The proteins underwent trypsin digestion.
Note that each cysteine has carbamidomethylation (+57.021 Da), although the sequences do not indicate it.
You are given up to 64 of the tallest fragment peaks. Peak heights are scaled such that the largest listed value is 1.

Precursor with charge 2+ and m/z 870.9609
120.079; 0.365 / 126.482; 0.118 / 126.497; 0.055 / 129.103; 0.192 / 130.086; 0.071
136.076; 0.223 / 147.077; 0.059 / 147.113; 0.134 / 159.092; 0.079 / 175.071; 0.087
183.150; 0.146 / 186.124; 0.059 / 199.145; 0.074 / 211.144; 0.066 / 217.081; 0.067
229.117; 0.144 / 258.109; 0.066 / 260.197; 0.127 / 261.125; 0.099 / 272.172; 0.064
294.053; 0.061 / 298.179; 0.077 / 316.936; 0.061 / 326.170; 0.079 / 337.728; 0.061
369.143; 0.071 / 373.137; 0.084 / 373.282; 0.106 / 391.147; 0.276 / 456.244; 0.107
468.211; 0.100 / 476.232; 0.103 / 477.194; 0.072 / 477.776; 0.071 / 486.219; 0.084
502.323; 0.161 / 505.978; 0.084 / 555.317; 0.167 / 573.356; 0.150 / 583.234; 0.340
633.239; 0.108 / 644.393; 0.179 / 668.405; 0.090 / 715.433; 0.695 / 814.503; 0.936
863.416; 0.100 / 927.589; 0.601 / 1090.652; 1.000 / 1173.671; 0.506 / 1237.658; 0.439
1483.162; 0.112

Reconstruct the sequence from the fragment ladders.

The uncharged mass of the precursor at m/z 870.9609 (2+) is 1739.907 Da.

y ions in order from the C-terminus, measured from water plus a proton (19.018):
y1 147.113: +128.095 = K
y2 260.197: +113.084 = L/I
y3 373.282: +113.085 = L/I
y4 502.323: +129.041 = E
y5 573.356: +71.033 = A
y6 644.393: +71.037 = A
y7 715.433: +71.040 = A
y8 814.503: +99.070 = V
y9 927.589: +113.086 = L/I
y10 1090.652: +163.063 = Y
From the last y ion up to MH+: 650.26 = a gap of unknown composition

b-ion series, N-terminus onward, starting at 1.007 (a proton):
b2 175.071: +174.064 = perhaps S + S
b4 391.147: +216.076 = a gap, perhaps D + T, or E + S

From b 391.147, y 1090.652 and the neutral mass: 260.12 = a gap, perhaps L/I + M(+15.99), or P + Y

Putting the steps together: {174.064}{216.076}{260.12}YLVAAAELLK. This is not a full sequence. L = Leu or Ile.

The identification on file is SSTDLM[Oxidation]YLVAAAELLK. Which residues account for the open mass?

Gap 174.064 -> SS (174.064)
Gap 216.076 -> TD (216.075)
Gap 260.12 -> LM[Oxidation] (260.119)
Its calculated mass is 1739.902 Da, and the precursor gives 1739.907.

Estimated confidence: 99%
Matched peaks:
y1+ 147.113
y2+ 260.197
y3+ 373.282
y4+ 502.323
y5+ 573.356
y6+ 644.393
y7+ 715.433
y8+ 814.503
y9+ 927.589
y10+ 1090.652
b2+ 175.071
b4+ 391.147
y1-H2O+ 129.103
y1-NH3+ 130.086
b3-H2O+ 258.109
b4-H2O+ 373.137
b5-H2O+ 486.219
b8-CH4SO+ 863.416
a2+ 147.077
int. TD 217.081
int. DL 229.117
int. LM[Oxidation] 261.125
Y immonium 136.076